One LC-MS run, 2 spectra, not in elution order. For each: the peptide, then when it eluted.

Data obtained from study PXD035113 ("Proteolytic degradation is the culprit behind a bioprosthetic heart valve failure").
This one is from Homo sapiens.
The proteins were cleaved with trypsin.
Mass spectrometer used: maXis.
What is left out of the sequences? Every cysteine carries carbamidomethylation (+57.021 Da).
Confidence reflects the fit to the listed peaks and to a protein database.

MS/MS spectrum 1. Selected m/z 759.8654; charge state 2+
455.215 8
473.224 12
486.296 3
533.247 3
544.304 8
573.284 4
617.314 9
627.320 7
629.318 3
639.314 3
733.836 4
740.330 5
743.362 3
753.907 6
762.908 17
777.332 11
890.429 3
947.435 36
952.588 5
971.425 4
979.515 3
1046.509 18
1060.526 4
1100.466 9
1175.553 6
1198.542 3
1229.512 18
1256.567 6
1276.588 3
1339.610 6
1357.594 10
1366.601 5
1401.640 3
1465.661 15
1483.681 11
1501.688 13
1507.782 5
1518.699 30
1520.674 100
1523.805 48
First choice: EITEVGLCQAQDR
Certainty: 0.99
Peak labels:
777.332: y6
890.429: y7
947.435: y8
1046.509: y9
1175.553: y10
1276.588: y11
473.224: b4
629.318: b6
455.215: b4-H2O
Eluted at 17.5 min

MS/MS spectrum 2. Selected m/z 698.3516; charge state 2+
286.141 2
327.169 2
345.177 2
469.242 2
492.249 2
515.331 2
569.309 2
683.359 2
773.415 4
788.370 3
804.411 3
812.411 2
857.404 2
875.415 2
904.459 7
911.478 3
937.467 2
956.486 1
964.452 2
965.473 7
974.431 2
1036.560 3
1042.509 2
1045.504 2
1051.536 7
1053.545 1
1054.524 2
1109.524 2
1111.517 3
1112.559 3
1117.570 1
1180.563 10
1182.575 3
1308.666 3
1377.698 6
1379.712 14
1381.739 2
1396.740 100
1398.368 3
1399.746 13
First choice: SKEFMEEVIQR
Certainty: 0.99
Peak labels:
515.331: y4
773.415: y6
904.459: y7
1051.536: y8
1180.563: y9
1308.666: y10
345.177: b3
492.249: b4
327.169: b3-H2O
Eluted at 20.4 min